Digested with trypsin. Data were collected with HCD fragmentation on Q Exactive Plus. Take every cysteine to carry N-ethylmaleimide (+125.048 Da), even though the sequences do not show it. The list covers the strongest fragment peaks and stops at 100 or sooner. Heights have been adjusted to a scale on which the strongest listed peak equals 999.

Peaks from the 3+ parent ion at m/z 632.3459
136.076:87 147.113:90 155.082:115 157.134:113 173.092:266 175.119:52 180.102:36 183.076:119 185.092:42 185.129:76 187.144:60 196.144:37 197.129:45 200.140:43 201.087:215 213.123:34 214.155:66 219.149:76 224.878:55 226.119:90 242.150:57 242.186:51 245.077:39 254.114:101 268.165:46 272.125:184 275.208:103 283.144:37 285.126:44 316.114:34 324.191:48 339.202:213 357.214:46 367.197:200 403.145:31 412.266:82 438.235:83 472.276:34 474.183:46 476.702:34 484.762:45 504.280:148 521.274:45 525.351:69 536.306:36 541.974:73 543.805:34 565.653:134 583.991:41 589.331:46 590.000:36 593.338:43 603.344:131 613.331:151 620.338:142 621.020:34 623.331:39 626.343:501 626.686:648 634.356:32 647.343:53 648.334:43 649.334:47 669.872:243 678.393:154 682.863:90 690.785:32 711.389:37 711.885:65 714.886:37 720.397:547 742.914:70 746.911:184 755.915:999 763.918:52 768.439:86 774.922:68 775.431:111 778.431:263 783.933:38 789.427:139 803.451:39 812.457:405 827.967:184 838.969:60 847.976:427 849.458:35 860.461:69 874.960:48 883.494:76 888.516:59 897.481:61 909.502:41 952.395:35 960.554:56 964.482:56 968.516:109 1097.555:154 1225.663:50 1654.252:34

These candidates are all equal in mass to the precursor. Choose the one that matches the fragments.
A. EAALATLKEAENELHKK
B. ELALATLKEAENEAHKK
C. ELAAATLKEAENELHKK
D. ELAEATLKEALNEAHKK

A

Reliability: confident
Ion assignments:
147.113  y1
275.208  y2
412.266  y3
525.351  y4
768.439  y6
897.481  y7
968.516  y8
484.762  y8++
1097.555  y9
1225.663  y10
613.331  y10++
669.872  y11++
720.397  y12++
755.915  y13++
812.457  y14++
541.974  y14+++
847.976  y15++
565.653  y15+++
883.494  y16++
589.331  y16+++
201.087  b2
272.125  b3
874.960  b16++
711.389  y12-H2O++
711.885  y12-NH3++
746.911  y13-H2O++
803.451  y14-H2O++
838.969  y15-H2O++
183.076  b2-H2O
254.114  b3-H2O
367.197  b4-H2O
438.235  b5-H2O
909.502  b9-H2O
173.092  a2
626.343  prec-H2O+++
157.134  internal AL-CO
185.129  internal AL
242.186  internal LK
357.214  internal ALAT
472.276  internal TLKE